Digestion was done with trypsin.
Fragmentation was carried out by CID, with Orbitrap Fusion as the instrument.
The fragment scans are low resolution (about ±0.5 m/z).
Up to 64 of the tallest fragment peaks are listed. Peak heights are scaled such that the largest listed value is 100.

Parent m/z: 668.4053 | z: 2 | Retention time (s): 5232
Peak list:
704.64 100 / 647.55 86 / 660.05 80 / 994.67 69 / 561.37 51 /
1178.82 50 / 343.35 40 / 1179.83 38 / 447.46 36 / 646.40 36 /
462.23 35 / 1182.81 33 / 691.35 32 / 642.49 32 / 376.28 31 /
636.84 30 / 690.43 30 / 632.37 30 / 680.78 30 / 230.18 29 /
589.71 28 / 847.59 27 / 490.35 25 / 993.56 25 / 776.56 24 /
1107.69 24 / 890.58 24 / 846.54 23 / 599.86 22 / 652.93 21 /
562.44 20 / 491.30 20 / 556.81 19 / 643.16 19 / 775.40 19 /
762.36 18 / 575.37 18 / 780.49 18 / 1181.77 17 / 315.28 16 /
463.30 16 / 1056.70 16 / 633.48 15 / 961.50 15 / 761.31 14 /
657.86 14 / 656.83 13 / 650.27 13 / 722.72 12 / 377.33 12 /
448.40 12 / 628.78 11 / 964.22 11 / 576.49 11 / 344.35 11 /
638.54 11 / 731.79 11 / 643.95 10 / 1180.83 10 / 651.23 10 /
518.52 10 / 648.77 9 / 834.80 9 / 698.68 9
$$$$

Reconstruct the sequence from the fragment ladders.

The precursor's neutral mass is 1334.796 Da, given m/z 668.4053 and charge 2+.

The y ladder begins at 19.018 (water plus a proton) and is read from the C-terminus:
y1 376.28: +357.26 = K(+229.16)
y2 447.46: +71.18 = A
y3 575.37: +127.91 = Q
y4 646.40: +71.03 = A
y5 775.40: +129.00 = E
y6 846.54: +71.14 = A
y7 993.56: +147.02 = F
Subtract the last y ion from the whole peptide (MH+): 342.24 = L/I with the terminal +229.16

b ions: N-terminus first, starting mass one proton (1.007):
b1 343.35: +342.34 = L/I with the terminal +229.16
b2 490.35: +147.00 = F
b3 561.37: +71.02 = A
b4 690.43: +129.06 = E
b5 761.31: +70.88 = A
Mass difference, last b ion to MH+ minus H2O: 556.48 = residues left unassigned

We match the spectrum to [+229.1629]-LFAEAQAK[+229.1629], calculated mass 1334.796 Da. The steps do not tell L from I, so the letters chosen there are not shown by the ladders.

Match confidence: near certain
Fragment assignments:
561.37 b3
343.35 b1
447.46 y2
646.40 y4
462.23 a2
376.28 y1
690.43 b4
490.35 b2
993.56 y7
846.54 y6
562.44 b3 iso1
775.40 y5
575.37 y3
315.28 a1
761.31 b5
448.40 y2 iso1